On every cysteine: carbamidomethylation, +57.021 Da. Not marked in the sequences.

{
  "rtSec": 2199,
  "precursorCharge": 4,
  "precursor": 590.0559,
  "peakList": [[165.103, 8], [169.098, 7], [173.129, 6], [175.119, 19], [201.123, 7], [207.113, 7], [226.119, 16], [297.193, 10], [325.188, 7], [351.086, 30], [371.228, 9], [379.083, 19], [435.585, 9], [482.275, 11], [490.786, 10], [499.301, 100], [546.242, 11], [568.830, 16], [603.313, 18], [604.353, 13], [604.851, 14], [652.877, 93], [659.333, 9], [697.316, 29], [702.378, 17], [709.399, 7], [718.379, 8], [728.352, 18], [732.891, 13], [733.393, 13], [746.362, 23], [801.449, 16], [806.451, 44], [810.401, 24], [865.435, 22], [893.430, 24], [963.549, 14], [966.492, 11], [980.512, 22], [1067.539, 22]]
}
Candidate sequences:
  TRQCLSFCPAGVPIRDPNIR, probability 0.99
PTMs: only the fixed ones
Mass error: +2.2 ppm
Explained intensity: 57%
Backbone bonds with an ion: 10 of 19
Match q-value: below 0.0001
Protein: Lymphocyte antigen 6C1 (Ly6c1, P0CW02)
Position in protein: 71-90
Protein's organism: Mus musculus
Identified fragments: PA internal = 169.098 | LS-CO internal = 173.129 | y_1 = 175.119 | LS internal = 201.123 | PAG internal = 226.119 | PNI internal = 325.188 | y_12+++ = 435.585 | y_4-NH3 = 482.275 | y_8++ = 490.786 | y_4 = 499.301 | b_4 = 546.242 | y_10++ = 568.830 | y_11++ = 604.353 | y_11++ iso1 = 604.851 | y_12++ = 652.877 | b_5 = 659.333 | y_13++ = 732.891 | y_13++ iso1 = 733.393 | b_6 = 746.362 | a_7 = 865.435 | b_7 = 893.430

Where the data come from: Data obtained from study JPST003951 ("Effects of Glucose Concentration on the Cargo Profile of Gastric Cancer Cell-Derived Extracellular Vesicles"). The material is from Mus musculus. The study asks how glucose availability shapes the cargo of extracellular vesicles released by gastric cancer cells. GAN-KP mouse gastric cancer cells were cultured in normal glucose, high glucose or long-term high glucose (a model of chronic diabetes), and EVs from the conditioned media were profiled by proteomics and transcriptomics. Sample conditions: strain: GAN-KP gastric cancer cells; material: extracellular vesicles from conditioned medium. The peptides come from proteins digested with trypsin. Analysis was carried out on Q Exactive.